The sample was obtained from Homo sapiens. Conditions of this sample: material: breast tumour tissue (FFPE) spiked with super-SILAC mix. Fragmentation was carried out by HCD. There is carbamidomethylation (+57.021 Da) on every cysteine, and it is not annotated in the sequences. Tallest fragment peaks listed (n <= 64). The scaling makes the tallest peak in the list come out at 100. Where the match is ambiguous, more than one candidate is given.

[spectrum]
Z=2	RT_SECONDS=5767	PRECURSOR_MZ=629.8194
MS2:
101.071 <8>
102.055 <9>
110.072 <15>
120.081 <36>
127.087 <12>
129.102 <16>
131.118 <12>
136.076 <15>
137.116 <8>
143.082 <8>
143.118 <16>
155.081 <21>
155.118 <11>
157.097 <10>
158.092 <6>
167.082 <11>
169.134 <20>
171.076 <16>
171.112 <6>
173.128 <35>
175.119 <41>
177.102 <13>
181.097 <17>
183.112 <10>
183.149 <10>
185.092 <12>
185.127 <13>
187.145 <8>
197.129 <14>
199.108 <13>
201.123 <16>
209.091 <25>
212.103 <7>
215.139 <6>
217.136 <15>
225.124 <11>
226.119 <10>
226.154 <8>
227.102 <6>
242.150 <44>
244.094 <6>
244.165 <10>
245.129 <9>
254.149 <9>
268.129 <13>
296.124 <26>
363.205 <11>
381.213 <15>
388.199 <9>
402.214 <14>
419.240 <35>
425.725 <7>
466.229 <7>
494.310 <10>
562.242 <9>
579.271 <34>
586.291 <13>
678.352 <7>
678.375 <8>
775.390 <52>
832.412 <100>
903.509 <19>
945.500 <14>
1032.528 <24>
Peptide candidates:
1. EPSLGPVCPFR (very high, 99%)
Backbone bonds with an ion: 7 of 10
From protein: Decorin (DCN, P07585)
Location: 47-57
Taxon: Homo sapiens
Observed mass: 1257.624 Da
Stretches of unproven order: E1-P2, P6-V7, P9-F10
Peak identities:
- a1+, 102.055
- imm F, 120.081
- GP-CO internal, 127.087
- LG-CO internal, 143.118
- GP internal, 155.081
- PS-CO internal, 157.097
- y1-NH3+, 158.092
- PS-H2O internal, 167.082
- PV-CO internal, 169.134
- LG internal, 171.112
- SL-CO internal, 173.128
- y1+, 175.119
- SL-H2O internal, 183.112
- PS internal, 185.092
- PV internal, 197.129
- a2+, 199.108
- SL internal, 201.123
- b2-H2O+, 209.091
- b2+, 227.102
- PF internal, 245.129
- GPV internal, 254.149
- b3-H2O+, 296.124
- y6++, 388.199
- y3-NH3+, 402.214
- y3+, 419.240
- b5-H2O+, 466.229
- y4-NH3+, 562.242
- y4+, 579.271
- y6+, 775.390
- y7+, 832.412
- y8+, 945.500
- y9+, 1032.528